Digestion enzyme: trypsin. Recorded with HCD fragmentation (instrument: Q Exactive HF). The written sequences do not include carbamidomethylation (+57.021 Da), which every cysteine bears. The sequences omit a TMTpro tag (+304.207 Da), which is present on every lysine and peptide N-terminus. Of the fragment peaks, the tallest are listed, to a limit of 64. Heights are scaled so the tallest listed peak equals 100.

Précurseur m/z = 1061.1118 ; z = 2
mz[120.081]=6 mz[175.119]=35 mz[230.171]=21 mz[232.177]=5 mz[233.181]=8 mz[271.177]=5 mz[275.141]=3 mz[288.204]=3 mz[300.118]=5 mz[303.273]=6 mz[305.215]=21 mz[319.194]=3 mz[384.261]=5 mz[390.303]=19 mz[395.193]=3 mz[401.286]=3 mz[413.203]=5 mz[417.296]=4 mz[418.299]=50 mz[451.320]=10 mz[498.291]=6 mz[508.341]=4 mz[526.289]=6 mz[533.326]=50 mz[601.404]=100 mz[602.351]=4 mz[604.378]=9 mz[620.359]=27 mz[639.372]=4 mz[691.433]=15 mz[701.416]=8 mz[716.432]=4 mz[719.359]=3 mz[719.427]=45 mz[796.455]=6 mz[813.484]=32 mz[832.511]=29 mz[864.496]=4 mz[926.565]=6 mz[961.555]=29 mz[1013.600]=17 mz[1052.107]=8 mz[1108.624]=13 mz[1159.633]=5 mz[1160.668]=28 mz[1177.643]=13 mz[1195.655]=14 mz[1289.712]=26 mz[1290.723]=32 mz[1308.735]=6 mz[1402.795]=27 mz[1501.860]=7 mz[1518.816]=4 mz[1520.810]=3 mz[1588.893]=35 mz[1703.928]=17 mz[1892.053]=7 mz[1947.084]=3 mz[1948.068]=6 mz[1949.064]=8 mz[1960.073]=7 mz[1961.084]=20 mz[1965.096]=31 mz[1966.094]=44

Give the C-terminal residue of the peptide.
R, arginine.

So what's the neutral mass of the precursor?
Multiplying (m/z − 1.00728) by 2 gives a neutral mass of 2120.209 Da.

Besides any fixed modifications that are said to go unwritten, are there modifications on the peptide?
Nope.

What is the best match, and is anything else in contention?
1. LDSVIEFSIPDSLLIR (very strong, 99%)

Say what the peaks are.
175.119 is y1; 288.204 is y2; 401.286 is y3; 601.404 is y5; 716.432 is y6; 813.484 is y7; 926.565 is y8; 1013.600 is y9; 1160.668 is y10; 1289.712 is y11; 1402.795 is y12; 1501.860 is y13; 1588.893 is y14; 1703.928 is y15; 418.299 is b1; 533.326 is b2; 620.359 is b3; 719.427 is b4; 832.511 is b5; 961.555 is b6; 1108.624 is b7; 1195.655 is b8; 1308.735 is b9; 1520.810 is b11; 271.177 is y2-NH3; 384.261 is y3-NH3; 796.455 is y7-NH3; 602.351 is b3-H2O; 701.416 is b4-H2O; 1177.643 is b8-H2O; 1290.723 is b9-H2O; 390.303 is a1; 691.433 is a4; 1052.107 is precursor-H2O^2; 300.118 is int. PDS; 413.203 is int. SIPD; 526.289 is int. PDSLL; 639.372 is int. PDSLLI; 120.081 is imm. F; 305.215 is whole tag

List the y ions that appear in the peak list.
y1, y2, y3, y5, y6, y7, y8, y9, y10, y11, y12, y13, y14 and y15.

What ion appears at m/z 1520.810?
m/z 1520.810: b11, the first 11 residues (LDSVIEFSIPD), charge 1+.

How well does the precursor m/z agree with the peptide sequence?
With a calculated m/z of 1061.1100, the error comes to +1.7 ppm.